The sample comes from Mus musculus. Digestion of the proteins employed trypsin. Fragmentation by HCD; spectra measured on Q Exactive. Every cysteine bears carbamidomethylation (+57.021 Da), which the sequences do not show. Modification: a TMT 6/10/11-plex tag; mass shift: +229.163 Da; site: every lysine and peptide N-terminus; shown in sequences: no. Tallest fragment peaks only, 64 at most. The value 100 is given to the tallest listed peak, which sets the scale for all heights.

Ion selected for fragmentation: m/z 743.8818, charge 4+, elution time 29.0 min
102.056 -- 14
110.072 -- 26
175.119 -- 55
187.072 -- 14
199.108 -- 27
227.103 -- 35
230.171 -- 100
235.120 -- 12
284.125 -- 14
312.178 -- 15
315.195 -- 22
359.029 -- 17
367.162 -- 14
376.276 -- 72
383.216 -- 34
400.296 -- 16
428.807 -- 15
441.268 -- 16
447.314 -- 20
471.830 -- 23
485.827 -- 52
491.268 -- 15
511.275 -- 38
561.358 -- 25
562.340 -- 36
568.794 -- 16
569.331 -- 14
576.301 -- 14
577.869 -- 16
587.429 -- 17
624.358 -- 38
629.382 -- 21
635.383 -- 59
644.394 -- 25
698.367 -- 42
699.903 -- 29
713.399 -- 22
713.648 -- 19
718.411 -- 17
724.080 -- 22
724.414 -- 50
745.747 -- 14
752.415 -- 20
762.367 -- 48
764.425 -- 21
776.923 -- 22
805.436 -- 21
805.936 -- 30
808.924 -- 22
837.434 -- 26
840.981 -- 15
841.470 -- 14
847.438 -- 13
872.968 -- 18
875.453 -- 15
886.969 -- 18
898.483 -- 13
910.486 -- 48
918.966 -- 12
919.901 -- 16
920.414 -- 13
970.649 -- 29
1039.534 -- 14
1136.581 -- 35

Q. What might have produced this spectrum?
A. M[Oxidation]QAGEIGEM[Oxidation]KDGVPEGTQLQAHR (99%)

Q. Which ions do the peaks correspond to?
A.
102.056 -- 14 [immonium E]
110.072 -- 26 [immonium H]
175.119 -- 55 [y1]
187.072 -- 14 [unknown]
199.108 -- 27 [unknown]
227.103 -- 35 [unknown]
230.171 -- 100 [whole tag]
235.120 -- 12 [unknown]
284.125 -- 14 [int PEG]
312.178 -- 15 [y2]
315.195 -- 22 [unknown]
359.029 -- 17 [unknown]
367.162 -- 14 [unknown]
376.276 -- 72 [unknown]
383.216 -- 34 [y3]
400.296 -- 16 [unknown]
428.807 -- 15 [unknown]
441.268 -- 16 [b2-CH4SO]
447.314 -- 20 [unknown]
471.830 -- 23 [unknown]
485.827 -- 52 [unknown]
491.268 -- 15 [unknown]
511.275 -- 38 [y4]
561.358 -- 25 [unknown]
562.340 -- 36 [unknown]
568.794 -- 16 [y10²⁺]
569.331 -- 14 [unknown]
576.301 -- 14 [b3]
577.869 -- 16 [unknown]
587.429 -- 17 [unknown]
624.358 -- 38 [y5]
629.382 -- 21 [int KDGV]
635.383 -- 59 [unknown]
644.394 -- 25 [unknown]
698.367 -- 42 [b5-CH4SO]
699.903 -- 29 [unknown]
713.399 -- 22 [unknown]
713.648 -- 19 [unknown]
718.411 -- 17 [unknown]
724.080 -- 22 [unknown]
724.414 -- 50 [unknown]
745.747 -- 14 [unknown]
752.415 -- 20 [y6]
762.367 -- 48 [b5]
764.425 -- 21 [unknown]
776.923 -- 22 [unknown]
805.436 -- 21 [unknown]
805.936 -- 30 [unknown]
808.924 -- 22 [unknown]
837.434 -- 26 [unknown]
840.981 -- 15 [unknown]
841.470 -- 14 [unknown]
847.438 -- 13 [unknown]
872.968 -- 18 [unknown]
875.453 -- 15 [b6]
886.969 -- 18 [unknown]
898.483 -- 13 [unknown]
910.486 -- 48 [y8]
918.966 -- 12 [b13²⁺]
919.901 -- 16 [unknown]
920.414 -- 13 [unknown]
970.649 -- 29 [unknown]
1039.534 -- 14 [y9]
1136.581 -- 35 [y10]

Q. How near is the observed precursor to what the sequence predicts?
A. Since the calculated m/z is 743.8797, the error works out to +2.8 ppm.

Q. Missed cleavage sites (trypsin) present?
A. The enzyme failed to cut after K10, giving a count of 1.

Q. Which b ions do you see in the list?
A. b3, b5, b6 and b13.

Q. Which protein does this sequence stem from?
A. Y-box-binding protein 3 (Ybx3, Q9JKB3), residues 251 to 273.